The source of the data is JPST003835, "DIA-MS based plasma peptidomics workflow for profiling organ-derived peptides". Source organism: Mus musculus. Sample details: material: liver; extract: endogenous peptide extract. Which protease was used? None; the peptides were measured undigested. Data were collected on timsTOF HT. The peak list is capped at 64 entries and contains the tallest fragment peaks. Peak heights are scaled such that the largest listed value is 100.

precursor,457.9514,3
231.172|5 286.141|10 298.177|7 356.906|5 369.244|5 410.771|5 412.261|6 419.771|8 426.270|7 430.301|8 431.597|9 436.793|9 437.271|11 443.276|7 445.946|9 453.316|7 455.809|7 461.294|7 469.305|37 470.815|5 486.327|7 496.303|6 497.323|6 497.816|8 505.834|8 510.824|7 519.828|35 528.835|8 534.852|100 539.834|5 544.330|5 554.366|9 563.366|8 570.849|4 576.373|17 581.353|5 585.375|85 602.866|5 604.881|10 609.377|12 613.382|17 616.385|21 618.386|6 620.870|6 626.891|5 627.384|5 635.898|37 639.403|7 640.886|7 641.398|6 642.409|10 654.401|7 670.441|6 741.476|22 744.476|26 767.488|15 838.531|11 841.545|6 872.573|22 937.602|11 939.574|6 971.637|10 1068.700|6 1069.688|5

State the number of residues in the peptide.
Residues: 12.

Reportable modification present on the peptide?
No, nothing to report.

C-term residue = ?
Leucine or isoleucine [L/I].

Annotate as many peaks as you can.
534.852 is y9²⁺ | 585.375 is y10²⁺ | 635.898 is y11²⁺ | 744.476 is y6 | 872.573 is y7 | 616.385 is y5 | 576.373 is y10-H2O²⁺ | 971.637 is y8 | 286.141 is b3-H2O | 436.793 is y7²⁺ | 430.301 is y4 | 426.270 is TPVK internal | 486.327 is y8²⁺ | 298.177 is TPV internal | 443.276 is KKW internal | 639.403 is PVKKW internal | 453.316 is PVKK internal | 1068.700 is y9 | 620.870 is b11²⁺ | 231.172 is y2 | 356.906 is y9³⁺ | 627.384 is y11-NH3²⁺ | 626.891 is y11-H2O²⁺

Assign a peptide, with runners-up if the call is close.
TTTPVKKWKAVL
Probability correct: 99%